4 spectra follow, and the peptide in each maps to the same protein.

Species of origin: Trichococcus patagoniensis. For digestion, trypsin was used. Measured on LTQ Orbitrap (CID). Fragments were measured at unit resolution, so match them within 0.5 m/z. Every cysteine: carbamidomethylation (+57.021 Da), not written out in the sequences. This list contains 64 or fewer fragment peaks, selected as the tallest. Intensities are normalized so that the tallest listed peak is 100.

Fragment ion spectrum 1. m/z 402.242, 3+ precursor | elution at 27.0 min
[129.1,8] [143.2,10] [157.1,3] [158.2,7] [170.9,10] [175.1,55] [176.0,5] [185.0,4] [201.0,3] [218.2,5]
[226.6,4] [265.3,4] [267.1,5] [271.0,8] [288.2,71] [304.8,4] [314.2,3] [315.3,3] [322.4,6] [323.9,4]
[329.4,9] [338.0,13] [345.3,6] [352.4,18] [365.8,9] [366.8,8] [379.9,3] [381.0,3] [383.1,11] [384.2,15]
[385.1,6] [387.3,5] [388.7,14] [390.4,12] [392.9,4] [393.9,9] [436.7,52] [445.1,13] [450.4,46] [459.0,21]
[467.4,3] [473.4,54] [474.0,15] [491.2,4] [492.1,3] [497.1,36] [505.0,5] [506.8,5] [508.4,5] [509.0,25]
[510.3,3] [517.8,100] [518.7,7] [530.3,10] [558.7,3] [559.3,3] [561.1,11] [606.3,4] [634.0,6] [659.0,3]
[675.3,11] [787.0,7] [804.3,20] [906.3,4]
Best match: GIKYVNEIIR
Posterior probability: 0.99
Matched peaks:
| m/z | ion |
|---|---|
| 517.8 | y8++ |
| 288.2 | y2 |
| 175.1 | y1 |
| 450.4 | b8-H2O++ |
| 804.3 | b7 |
| 384.2 | y3-NH3 |
| 338.0 | b6++ |
| 675.3 | b6 |
| 383.1 | y3-H2O or y9+++ |
| 530.3 | y4 |
| 170.9 | b2 |
| 329.4 | b6-H2O++ |
| 157.1 | y1-H2O |

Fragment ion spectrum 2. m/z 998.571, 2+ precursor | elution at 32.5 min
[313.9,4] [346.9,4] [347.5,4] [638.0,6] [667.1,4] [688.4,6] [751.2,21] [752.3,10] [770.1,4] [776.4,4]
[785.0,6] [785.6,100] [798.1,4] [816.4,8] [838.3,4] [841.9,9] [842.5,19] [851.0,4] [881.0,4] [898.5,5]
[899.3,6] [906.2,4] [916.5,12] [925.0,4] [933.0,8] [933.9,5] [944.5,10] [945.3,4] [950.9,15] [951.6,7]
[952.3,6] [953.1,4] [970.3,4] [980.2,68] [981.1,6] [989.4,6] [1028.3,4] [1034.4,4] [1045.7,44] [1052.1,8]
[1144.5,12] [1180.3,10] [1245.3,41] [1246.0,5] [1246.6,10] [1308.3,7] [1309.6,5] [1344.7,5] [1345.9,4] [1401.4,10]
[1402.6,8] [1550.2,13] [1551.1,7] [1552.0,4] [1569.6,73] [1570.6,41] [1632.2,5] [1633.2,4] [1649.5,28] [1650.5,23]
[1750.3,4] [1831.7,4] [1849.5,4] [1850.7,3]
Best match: AIEIPAGVTVTQQGNAVTVK
Posterior probability: 0.90
Matched peaks:
| m/z | ion |
|---|---|
| 785.6 | y16++ |
| 1569.6 | y16 |
| 1045.7 | y10 |
| 1245.3 | y12 |
| 1570.6 | y16 isotope |
| 1649.5 | b17 |
| 1650.5 | b17 isotope |
| 751.2 | b8 |
| 1144.5 | y11 |
| 1401.4 | y14 |
| 1180.3 | b12 |
| 752.3 | b8 isotope |
| 944.5 | y9 |
| 841.9 | y17++ |
| 1402.6 | y14 isotope |
| 816.4 | y8 |
| 1308.3 | b13 |
| 989.4 | parent-H2O++ |
| 1344.7 | y13 |
| 1034.4 | b11-H2O |
| 313.9 | b3 |
| 945.3 | y9 isotope |
| 906.2 | y18++ |
| 1831.7 | b19-H2O |
| 798.1 | y8-H2O |
| 1028.3 | y10-NH3 |
| 346.9 | y3 |
| 1345.9 | y13 isotope |

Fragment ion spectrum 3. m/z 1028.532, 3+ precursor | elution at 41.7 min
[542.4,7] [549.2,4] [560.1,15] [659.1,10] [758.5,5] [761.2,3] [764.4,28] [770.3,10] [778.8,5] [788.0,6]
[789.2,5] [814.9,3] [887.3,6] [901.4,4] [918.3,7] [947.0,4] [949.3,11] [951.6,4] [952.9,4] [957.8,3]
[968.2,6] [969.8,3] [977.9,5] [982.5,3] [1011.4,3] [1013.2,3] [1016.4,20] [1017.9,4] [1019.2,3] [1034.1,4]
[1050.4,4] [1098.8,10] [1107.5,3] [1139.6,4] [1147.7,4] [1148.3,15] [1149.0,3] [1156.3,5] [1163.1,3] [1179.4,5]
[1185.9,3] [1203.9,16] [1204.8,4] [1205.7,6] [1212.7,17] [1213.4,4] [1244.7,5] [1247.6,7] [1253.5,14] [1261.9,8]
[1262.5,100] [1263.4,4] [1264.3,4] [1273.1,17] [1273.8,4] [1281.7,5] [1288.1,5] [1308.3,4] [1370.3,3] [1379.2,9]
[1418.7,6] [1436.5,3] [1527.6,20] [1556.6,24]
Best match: LVLNVGYSHPVEFTPEDGIEVEVPTNTK
Posterior probability: 0.99
Matched peaks:
| m/z | ion |
|---|---|
| 1262.5 | b23++ |
| 764.4 | y14++ |
| 1556.6 | b14 |
| 1016.4 | y9 |
| 1527.6 | y14 |
| 1212.7 | b22++ |
| 1273.1 | y23++ |
| 1203.9 | b22-H2O++ |
| 560.1 | y5 |
| 1148.3 | b21++ |
| 1253.5 | b23-H2O++ |
| 949.3 | b17++ |
| 1098.8 | b20++ |
| 659.1 | y6 |
| 1418.7 | b26++ |
| 887.3 | y8 |
| 977.9 | b18++ |
| 778.8 | b14++ |
| 1179.4 | b11 |
| 1244.7 | y22++ |
| 952.9 | y17++ |
| 1163.1 | y21++ |
| 814.9 | y15++ |

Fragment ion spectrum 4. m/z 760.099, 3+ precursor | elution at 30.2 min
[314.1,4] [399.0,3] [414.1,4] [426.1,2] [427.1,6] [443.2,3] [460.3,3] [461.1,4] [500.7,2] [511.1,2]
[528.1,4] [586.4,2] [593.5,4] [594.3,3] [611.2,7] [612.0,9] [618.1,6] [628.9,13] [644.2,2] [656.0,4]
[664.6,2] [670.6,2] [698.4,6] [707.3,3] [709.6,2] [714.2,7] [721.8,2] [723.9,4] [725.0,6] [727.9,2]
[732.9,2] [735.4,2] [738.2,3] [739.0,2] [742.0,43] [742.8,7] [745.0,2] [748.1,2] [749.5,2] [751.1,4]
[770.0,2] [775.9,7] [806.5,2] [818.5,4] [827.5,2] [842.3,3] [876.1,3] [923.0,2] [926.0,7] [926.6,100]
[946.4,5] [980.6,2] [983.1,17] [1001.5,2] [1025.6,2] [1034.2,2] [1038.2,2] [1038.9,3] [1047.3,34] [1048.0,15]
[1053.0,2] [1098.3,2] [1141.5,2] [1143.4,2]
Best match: AIEIPAGVTVTQQGNAVTVKGPK
Posterior probability: 0.99
Matched peaks:
| m/z | ion |
|---|---|
| 926.6 | y19++ |
| 1047.3 | y21++ |
| 983.1 | y20++ |
| 628.9 | y6 |
| 612.0 | y6-NH3 or y19-H2O+++ |
| 611.2 | y6-H2O |
| 775.9 | b16++ |
| 427.1 | b4 |
| 751.1 | b8 |
| 314.1 | b3 |
| 528.1 | y5 |
| 842.3 | y17++ |

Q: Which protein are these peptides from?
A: Large ribosomal subunit protein uL6 (rplF, A0A2T5IP81).

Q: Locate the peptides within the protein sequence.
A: AIEIPAGVTVTQQGNAVTVK (8-27), AIEIPAGVTVTQQGNAVTVKGPK (8-30), LVLNVGYSHPVEFTPEDGIEVEVPTNTK (103-130), GIKYVNEIIR (161-170).

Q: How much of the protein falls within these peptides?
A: The coverage comes to 61 of 178 residues, or 34%.